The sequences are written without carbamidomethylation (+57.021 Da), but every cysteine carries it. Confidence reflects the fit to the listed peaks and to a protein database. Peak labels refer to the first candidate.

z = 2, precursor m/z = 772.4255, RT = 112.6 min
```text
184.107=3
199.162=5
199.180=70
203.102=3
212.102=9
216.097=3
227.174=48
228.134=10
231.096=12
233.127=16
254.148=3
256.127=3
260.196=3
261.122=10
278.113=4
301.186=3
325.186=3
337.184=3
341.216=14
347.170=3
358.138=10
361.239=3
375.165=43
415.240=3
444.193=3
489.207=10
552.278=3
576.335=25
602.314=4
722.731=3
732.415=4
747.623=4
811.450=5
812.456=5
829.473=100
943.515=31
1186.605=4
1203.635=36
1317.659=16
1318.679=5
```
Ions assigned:
| m/z | ion |
|---|---|
| 260.196 | y2 +IK |
| 361.239 | y3 +T |
| 576.335 | y5 +TN |
| 732.415 | y7 +GV |
| 829.473 | y8 +P |
| 415.240 | y8++ |
| 943.515 | y9 +N |
| 1203.635 | y11 +PY |
| 602.314 | y11++ |
| 1317.659 | y12 +N |
| 227.174 | b2 +II |
| 341.216 | b3 +N |
| 811.450 | y8-H2O |
| 812.456 | y8-NH3 |
| 1186.605 | y11-NH3 |
| 199.180 | a2 |
| 184.107 | int NP-CO |
| 212.102 | int NP |
| 216.097 | int TN |
| 228.134 | int IN |
| 233.127 | int PY-CO |
| 254.148 | int PGV |
| 261.122 | int PY |
| 278.113 | int YN |
| 325.186 | int INP |
| 375.165 | int NPY |
| 489.207 | int NPYN |
First choice: IINPYNPGVTNTIK [0.99]
PTMs: none
Calculated mass: 1542.8406 Da

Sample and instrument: Digested with trypsin. Source instrument: Q Exactive HF.